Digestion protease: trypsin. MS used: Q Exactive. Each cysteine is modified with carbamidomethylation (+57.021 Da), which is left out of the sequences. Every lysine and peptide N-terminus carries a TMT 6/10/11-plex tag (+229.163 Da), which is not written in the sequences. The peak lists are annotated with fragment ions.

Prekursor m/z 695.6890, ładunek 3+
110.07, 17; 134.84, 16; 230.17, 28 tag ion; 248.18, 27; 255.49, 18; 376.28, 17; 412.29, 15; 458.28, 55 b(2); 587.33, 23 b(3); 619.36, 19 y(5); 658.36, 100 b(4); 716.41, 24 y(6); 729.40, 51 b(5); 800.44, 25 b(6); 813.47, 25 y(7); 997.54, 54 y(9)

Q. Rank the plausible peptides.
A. LDEAAAQCPSPPSFIPR - secure, 99%